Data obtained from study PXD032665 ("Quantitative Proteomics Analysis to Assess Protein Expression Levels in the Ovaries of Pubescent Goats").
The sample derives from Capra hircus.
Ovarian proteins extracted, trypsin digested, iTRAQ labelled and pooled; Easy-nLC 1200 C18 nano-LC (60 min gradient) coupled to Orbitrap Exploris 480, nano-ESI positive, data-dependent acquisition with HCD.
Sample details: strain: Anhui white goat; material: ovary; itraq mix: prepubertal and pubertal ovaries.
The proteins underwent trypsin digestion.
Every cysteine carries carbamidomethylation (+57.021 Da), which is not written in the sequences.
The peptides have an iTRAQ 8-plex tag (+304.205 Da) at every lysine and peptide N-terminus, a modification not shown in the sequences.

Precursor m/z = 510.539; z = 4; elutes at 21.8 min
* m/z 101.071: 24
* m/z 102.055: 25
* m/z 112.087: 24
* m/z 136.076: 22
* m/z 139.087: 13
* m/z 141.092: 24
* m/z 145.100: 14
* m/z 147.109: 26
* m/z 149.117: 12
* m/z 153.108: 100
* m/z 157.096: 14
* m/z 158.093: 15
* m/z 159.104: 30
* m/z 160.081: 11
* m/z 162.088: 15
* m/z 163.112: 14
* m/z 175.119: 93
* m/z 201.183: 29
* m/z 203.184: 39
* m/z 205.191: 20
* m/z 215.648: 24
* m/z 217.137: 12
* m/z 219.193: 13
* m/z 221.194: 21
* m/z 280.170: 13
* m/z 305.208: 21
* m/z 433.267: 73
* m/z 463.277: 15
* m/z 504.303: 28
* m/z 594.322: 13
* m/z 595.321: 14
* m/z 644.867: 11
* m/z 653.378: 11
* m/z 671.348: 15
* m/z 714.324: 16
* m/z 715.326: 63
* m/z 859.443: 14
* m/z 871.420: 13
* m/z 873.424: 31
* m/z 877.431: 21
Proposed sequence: QATENAKEEVRR
Certainty: very high
Intensity explained: 36%
Bond coverage: 6 of 11
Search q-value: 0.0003
Order not fixed by the main ion series: T3-E4, N5-E8, V10-R11
Fragment ions:
175.119: y1
215.648: y3++
280.170: y4++
653.378: y8++
433.267: b1
504.303: b2
158.093: y1-NH3
671.348: y5-NH3
644.867: y8-NH3++
101.071: Imm-Q
102.055: Imm-E
112.087: Imm-R-NH3